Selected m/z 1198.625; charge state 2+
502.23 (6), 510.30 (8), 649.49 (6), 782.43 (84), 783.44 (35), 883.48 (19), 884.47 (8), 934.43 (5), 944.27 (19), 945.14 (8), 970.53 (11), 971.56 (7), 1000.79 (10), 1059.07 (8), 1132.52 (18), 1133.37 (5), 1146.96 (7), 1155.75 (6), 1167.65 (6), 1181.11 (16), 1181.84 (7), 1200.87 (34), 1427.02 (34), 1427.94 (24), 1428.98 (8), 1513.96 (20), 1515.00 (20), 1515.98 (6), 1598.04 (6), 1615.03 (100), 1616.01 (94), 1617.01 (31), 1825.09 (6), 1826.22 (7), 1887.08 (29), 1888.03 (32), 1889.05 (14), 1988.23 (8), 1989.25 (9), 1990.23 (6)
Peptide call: VLAIIPSNGERYLSTPLYQFD [90%]
Modified residues: none; Calculated mass: 2395.2424 Da; Share of listed intensity explained: 77%; Cleavages seen: 9 of 20; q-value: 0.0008; Protein's organism: Bacillus subtilis; Observed mass: 2395.235 Da
Peak assignments: 1615.03 is b15, 1616.01 is b15 13C, 782.43 is y6, 783.44 is y6 13C, 1427.02 is b13, 1888.03 is y16 13C, 1887.08 is y16, 1427.94 is b13 13C, 1513.96 is b14, 1515.00 is b14 13C, 944.27 is y16++, 883.48 is y7, 1132.52 is b20++, 970.53 is y8, 1000.79 is y17++, 1989.25 is b18 13C, 1059.07 is b19++, 884.47 is y7 13C, 1988.23 is b18, 1826.22 is b17 13C, 971.56 is y8 13C, 1825.09 is b17, 1598.04 is b15-NH3

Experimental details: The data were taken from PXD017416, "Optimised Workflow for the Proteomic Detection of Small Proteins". The sample was sourced from Bacillus subtilis subsp. subtilis str. 168. The sample: strain: 168 trp+; material: cells (intracellular proteins); extract: Lys-C digest; method: LTQ Orbitrap Elite, CID. For these spectra the fragmentation method was CID. Low-resolution MS/MS; allow 0.5 m/z on fragment masses.